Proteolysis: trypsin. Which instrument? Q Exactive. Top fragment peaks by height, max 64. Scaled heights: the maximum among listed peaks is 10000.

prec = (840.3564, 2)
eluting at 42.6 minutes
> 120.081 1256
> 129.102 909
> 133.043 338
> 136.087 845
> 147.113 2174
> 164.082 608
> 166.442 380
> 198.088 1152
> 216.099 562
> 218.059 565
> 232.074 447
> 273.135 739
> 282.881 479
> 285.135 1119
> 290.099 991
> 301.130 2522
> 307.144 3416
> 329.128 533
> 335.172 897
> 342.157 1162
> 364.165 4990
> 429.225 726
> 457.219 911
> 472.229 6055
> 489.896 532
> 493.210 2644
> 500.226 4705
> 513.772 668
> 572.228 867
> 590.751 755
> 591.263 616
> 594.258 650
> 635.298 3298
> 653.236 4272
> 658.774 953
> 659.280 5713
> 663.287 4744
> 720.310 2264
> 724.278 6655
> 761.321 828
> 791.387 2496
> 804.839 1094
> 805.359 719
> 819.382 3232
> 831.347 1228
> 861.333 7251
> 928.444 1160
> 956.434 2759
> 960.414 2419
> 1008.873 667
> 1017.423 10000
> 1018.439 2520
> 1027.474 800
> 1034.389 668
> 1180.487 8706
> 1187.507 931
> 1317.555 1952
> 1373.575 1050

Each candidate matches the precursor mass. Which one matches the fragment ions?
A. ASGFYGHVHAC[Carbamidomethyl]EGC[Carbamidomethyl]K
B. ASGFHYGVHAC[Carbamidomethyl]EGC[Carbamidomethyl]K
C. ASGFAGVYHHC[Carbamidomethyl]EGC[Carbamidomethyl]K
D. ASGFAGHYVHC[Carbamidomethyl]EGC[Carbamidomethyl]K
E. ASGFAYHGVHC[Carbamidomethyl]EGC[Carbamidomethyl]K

The answer is B.

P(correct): 0.99
Assignments:
- 120.081: imm F
- 129.102: y1-H2O
- 133.043: imm C(cam)
- 147.113: y1
- 198.088: b3-H2O
- 216.099: b3
- 218.059: internal-GC[Carbamidomethyl]
- 232.074: internal-AC[Carbamidomethyl]
- 273.135: internal-HY-CO
- 285.135: internal-FH
- 301.130: internal-HY
- 307.144: y2
- 342.157: internal-GFH
- 364.165: y3
- 457.219: internal-HYGV
- 472.229: a5
- 493.210: y4
- 500.226: b5
- 590.751: y10(2+)
- 594.258: b11(2+)
- 635.298: a6
- 653.236: y5
- 658.774: b12(2+)
- 659.280: y11(2+)
- 663.287: b6
- 720.310: b7
- 724.278: y6
- 761.321: y13(2+)
- 791.387: a8
- 804.839: y14(2+)
- 819.382: b8
- 831.347: prec-H2O(2+)
- 861.333: y7
- 928.444: a9
- 956.434: b9
- 960.414: y8
- 1017.423: y9
- 1027.474: b10
- 1180.487: y10
- 1187.507: b11
- 1317.555: y11
- 1373.575: b13